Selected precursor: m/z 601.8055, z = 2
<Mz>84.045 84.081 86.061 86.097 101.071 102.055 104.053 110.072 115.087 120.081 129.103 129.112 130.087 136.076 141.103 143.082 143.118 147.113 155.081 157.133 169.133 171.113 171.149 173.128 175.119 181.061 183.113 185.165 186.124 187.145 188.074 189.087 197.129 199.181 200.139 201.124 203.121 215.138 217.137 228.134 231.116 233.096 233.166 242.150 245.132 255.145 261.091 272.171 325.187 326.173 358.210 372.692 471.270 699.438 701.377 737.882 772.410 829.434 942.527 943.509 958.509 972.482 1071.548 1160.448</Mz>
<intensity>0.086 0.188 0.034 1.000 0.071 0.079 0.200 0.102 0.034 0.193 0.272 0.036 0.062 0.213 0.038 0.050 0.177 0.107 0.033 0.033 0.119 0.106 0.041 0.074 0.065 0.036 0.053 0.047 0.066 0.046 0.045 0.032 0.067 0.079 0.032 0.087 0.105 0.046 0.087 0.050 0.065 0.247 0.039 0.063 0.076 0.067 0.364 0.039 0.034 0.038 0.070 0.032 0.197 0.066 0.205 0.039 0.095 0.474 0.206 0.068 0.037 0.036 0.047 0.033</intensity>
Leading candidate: MEIGAVMGAAPR (99%)
Modified residues: none
Monoisotopic mass: 1201.5947 Da
Precursor mass error: +1.4 ppm
Share of listed intensity explained: 59%
Cleavages seen: 8 of 11
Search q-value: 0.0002
Species: Anaerostipes caccae
Neutral mass: 1201.596 Da
Peak annotations: immonium L/I 86.10 | y_9 829.43 | b_2 261.09 | a_2 233.10 | y_10 942.53 | y_7 701.38 | immonium M 104.05 | y_5 471.27 | internal IG-CO 143.12 | internal IG 171.11 | internal VM-CO 203.12 | y_8 772.41 | immonium E-H2O 84.05 | immonium E 102.06 | y_2-NH3 255.15 | internal VM 231.12 | y_1 175.12 | internal IGA 242.15 | internal GAV 228.13 | internal AA 143.08 | y_11 1071.55 | y_2 272.17 | immonium R 129.11 | internal AA-CO 115.09

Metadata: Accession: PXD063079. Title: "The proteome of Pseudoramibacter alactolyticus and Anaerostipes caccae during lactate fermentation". The study covers Anaerostipes caccae and Pseudoramibacter alactolyticus. Experimental condition: material: cells; time: mid-exponential phase. Enzyme: trypsin. Mass spectrometer Q Exactive, fragmentation HCD.